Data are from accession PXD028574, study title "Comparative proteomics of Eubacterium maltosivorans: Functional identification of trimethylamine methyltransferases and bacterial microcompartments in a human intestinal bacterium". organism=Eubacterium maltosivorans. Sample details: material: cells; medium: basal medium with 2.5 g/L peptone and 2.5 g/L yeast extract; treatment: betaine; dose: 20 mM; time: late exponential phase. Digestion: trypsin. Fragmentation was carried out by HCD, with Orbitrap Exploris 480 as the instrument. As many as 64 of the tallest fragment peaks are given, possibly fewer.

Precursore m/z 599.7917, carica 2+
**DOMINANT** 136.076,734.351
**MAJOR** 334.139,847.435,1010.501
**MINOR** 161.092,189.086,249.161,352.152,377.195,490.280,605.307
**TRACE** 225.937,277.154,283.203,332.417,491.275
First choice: STYIEDIMAR [confident, 99%]
PTMs: none
Formula: C51H83N13O18S
Calculated mass: 1197.5700 Da
Precursor error: -0.9 ppm
Bonds covered: 6 of 9
Protein's organism: Eubacterium maltosivorans
Observed mass: 1197.569 Da
Residues the ladder does not order: S1-T2, M8-R10
What each peak is: y3+ (377.195) | y4+ (490.280) | y5+ (605.307) | y6+ (734.351) | y7+ (847.435) | y8+ (1010.501) | b2+ (189.086) | b3+ (352.152) | b3-H2O+ (334.139) | a2+ (161.092) | int. YI-CO (249.161) | int. YI (277.154) | immonium Y (136.076)